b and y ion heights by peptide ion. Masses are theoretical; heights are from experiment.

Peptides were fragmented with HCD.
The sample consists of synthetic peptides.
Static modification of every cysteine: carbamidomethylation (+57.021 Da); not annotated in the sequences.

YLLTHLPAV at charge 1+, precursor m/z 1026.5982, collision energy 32
	189.12=1 = y2
	277.15=13 = b2
	286.18=12 = y3
	390.24=7 = b3
	399.26=7 = y4
	491.29=9 = b4
	536.32=8 = y5
	628.35=90 = b5
	637.37=3 = y6
	741.43=100 = b6
	750.45=1 = y7
	838.48=2 = b7
	909.52=3 = b8

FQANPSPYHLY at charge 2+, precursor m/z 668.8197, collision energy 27
	182.08=4 = y1
	276.13=95 = b2
	295.17=5 = y2
	347.17=33 = b3
	432.22=12 = y3
	438.72=9 = y7²⁺
	461.21=26 = b4
	495.74=2 = y8²⁺
	521.74=7 = b9²⁺
	558.27=1 = b5
	595.29=6 = y10²⁺
	595.29=6 = y4
	645.30=3 = b6
	692.34=35 = y5
	779.37=10 = y6
	876.43=100 = y7
	905.42=2 = b8
	990.47=29 = y8
	1042.47=3 = b9
	1061.51=76 = y9
	1155.56=1 = b10
	1189.56=1 = y10

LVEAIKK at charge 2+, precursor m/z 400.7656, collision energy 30
	147.11=9 = y1
	213.16=27 = b2
	275.21=22 = y2
	342.20=3 = b3
	344.22=5 = y6²⁺
	388.29=7 = y3
	413.24=6 = b4
	459.33=16 = y4
	588.37=100 = y5
	687.44=34 = y6

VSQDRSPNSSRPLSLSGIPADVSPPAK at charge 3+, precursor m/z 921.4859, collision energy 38
	147.11=18 = y1
	187.11=11 = b2
	218.15=15 = y2
	315.20=56 = y3
	412.26=100 = y4
	499.29=12 = y5
	586.29=11 = b5
	607.80=10 = b11²⁺
	713.38=6 = y7
	756.38=4 = b14²⁺
	812.92=3 = b15²⁺
	884.42=5 = b8
	884.95=50 = b17²⁺
	941.49=28 = b18²⁺
	1025.54=5 = b20²⁺
	1083.05=90 = b21²⁺
	1176.10=6 = b23²⁺
	1214.59=4 = b11

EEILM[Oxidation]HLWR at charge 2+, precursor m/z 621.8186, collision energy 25
	175.12=36 = y1
	259.09=78 = b2
	361.20=69 = y2
	372.18=44 = b3
	379.69=11 = y5²⁺
	436.23=38 = y6²⁺
	474.28=36 = y3
	485.26=11 = b4
	492.78=100 = y7²⁺
	557.30=33 = y8²⁺
	611.34=86 = y4
	632.30=10 = b5
	758.38=75 = y5
	769.35=11 = b6
	871.46=79 = y6
	882.44=26 = b7
	984.54=35 = y7
	1068.52=13 = b8

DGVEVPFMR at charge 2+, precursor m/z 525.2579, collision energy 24
	173.06=6 = b2
	175.12=3 = y1
	272.12=28 = b3
	275.64=3 = y4²⁺
	401.17=31 = b4
	439.23=3 = y7²⁺
	453.23=1 = y3
	500.24=13 = b5
	550.28=100 = y4
	649.35=32 = y5
	778.39=77 = y6

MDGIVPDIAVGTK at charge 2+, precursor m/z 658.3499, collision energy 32
	147.11=8 = y1
	247.07=17 = b2
	304.10=46 = b3
	305.18=9 = y3
	400.73=5 = y8²⁺
	404.25=12 = y4
	417.18=17 = b4
	450.26=1 = y9²⁺
	475.29=8 = y5
	516.25=1 = b5
	588.37=11 = y6
	703.40=3 = y7
	800.45=100 = y8
	899.52=47 = y9
	1012.60=1 = y10
	1069.63=10 = y11
	1184.65=5 = y12

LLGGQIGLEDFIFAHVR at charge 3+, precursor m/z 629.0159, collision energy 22
	175.12=1 = y1
	227.18=17 = b2
	274.19=1 = y2
	284.20=1 = b3
	315.18=1 = y5²⁺
	341.22=1 = b4
	411.25=2 = y3
	445.26=1 = y7²⁺
	469.28=2 = b5
	482.28=2 = y4
	567.29=2 = y9²⁺
	582.36=2 = b6
	623.83=1 = y10²⁺
	629.35=100 = y5
	652.34=12 = y11²⁺
	708.89=7 = y12²⁺
	742.44=1 = y6
	772.91=2 = y13²⁺
	801.43=4 = y14²⁺
	829.94=72 = y15²⁺
	886.48=8 = y16²⁺
	889.50=1 = y7
	996.54=2 = b10
	1004.53=1 = y8
	1133.57=1 = y9
	1143.60=1 = b11
	1303.68=1 = y11

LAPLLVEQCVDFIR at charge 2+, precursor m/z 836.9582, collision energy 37
	175.12=37 = y1
	185.13=9 = b2
	282.18=31 = b3
	395.27=14 = b4
	435.27=64 = y3
	550.30=24 = y4
	649.37=12 = y5
	809.40=31 = y6
	937.46=42 = y7
	1066.50=100 = y8
	1165.57=95 = y9
	1278.65=66 = y10
	1391.74=17 = y11

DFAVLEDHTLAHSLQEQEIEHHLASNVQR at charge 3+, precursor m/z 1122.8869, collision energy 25
	175.12=25 = y1
	263.10=26 = b2
	303.18=12 = y2
	334.14=100 = b3
	402.25=7 = y3
	433.21=60 = b4
	462.75=13 = y8²⁺
	516.29=8 = y4
	531.28=42 = y9²⁺
	546.29=24 = b5
	595.80=11 = y10²⁺
	603.32=28 = y5
	652.35=20 = y11²⁺
	674.36=56 = y6
	675.33=26 = b12²⁺
	675.33=26 = b6
	716.87=8 = y12²⁺
	775.39=6 = b14²⁺
	780.90=15 = y13²⁺
	787.44=50 = y7
	790.36=22 = b7
	839.42=8 = b15²⁺
	845.42=12 = y14²⁺
	903.94=16 = b16²⁺
	909.45=8 = y15²⁺
	924.50=55 = y8
	927.42=21 = b8
	965.99=12 = y16²⁺
	967.97=16 = b17²⁺
	1009.51=44 = y17²⁺
	1028.47=21 = b9
	1032.49=42 = b18²⁺
	1061.56=41 = y9
	1078.04=69 = y18²⁺
	1089.03=21 = b19²⁺
	1113.55=70 = y19²⁺
	1141.55=23 = b10
	1153.55=46 = b20²⁺
	1170.10=42 = y20²⁺
	1190.60=29 = y10
	1212.59=28 = b11
	1220.62=43 = y21²⁺
	1222.08=36 = b21²⁺
	1289.15=70 = y22²⁺
	1290.61=39 = b22²⁺
	1346.66=42 = y23²⁺
	1347.15=61 = b23²⁺
	1349.65=16 = b12
	1382.67=10 = b24²⁺
	1411.18=38 = y24²⁺
	1432.73=8 = y12
	1467.73=49 = y25²⁺
	1552.78=6 = y27²⁺
	1596.77=8 = b28²⁺

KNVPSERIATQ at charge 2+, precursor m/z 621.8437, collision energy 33
	147.08=15 = y1
	243.15=8 = b2
	248.12=4 = y2
	319.16=1 = y3
	342.21=28 = b3
	406.22=1 = b7²⁺
	439.27=1 = b4
	451.24=7 = y8²⁺
	498.29=1 = b9²⁺
	500.77=2 = y9²⁺
	526.30=1 = b5
	548.81=5 = b10²⁺
	557.80=1 = y10²⁺
	588.35=3 = y5
	655.34=1 = b6
	717.39=2 = y6
	804.42=6 = y7
	811.44=1 = b7
	901.47=100 = y8
	924.53=1 = b8
	995.56=2 = b9
	1000.54=16 = y9
	1096.61=2 = b10
	1114.59=18 = y10

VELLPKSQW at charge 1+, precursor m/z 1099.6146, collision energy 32
	205.10=1 = y1
	229.12=21 = b2
	333.16=3 = y2
	342.20=27 = b3
	420.19=4 = y3
	455.29=3 = b4
	548.28=4 = y4
	645.34=100 = y5
	758.42=9 = y6
	767.47=9 = b7
	871.50=3 = y7
	895.52=7 = b8